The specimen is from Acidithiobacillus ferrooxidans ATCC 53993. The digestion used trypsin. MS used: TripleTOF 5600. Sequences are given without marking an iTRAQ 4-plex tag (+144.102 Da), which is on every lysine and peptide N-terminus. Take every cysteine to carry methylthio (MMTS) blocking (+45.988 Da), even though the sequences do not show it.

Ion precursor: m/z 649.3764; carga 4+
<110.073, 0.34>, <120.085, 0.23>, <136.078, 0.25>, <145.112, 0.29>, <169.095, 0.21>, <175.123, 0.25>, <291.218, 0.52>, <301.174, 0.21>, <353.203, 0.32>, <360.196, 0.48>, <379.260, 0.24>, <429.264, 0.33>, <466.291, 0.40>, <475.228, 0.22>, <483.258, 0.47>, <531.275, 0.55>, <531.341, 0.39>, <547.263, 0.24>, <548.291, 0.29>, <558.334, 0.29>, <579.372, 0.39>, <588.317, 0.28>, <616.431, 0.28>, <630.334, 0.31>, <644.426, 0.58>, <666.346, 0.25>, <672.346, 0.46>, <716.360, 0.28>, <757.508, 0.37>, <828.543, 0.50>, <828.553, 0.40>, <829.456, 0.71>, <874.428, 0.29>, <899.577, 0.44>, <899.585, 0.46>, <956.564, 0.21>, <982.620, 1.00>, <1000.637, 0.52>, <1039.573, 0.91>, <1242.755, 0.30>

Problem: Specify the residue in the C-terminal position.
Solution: Arginine, i.e. R.

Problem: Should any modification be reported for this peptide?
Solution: Negative.

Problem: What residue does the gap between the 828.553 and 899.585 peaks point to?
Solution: Here the gap is 71.032, a match for alanine (A) with its residue mass of 71.037.

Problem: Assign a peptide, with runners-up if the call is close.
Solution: NKIIAATIENAQPILQIDNAR (prob. 0.99)

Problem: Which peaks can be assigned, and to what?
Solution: 360.196 [y3], 379.260 [b4^2+], 475.228 [y4], 531.341 [b2], 588.317 [y5], 616.431 [a3], 644.426 [b3], 716.360 [y6], 757.508 [b4], 828.553 [b5], 829.456 [y7], 899.585 [b6], 982.620 [b7-18], 1000.637 [b7], 1039.573 [y9], 1242.755 [b9]

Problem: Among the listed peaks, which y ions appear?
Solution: y3, y4, y5, y6, y7 and y9.

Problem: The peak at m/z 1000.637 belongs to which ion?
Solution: The m/z 1000.637 peak is b7, meaning the first 7 residues (NKIIAAT), charge 1+.

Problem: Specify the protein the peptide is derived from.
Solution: Keratin, type I cytoskeletal 16 (KRT16, P08779, Homo sapiens), residues 176 to 196.

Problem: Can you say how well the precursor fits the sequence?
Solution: Theoretical m/z 649.3772; mass error -1.2 ppm.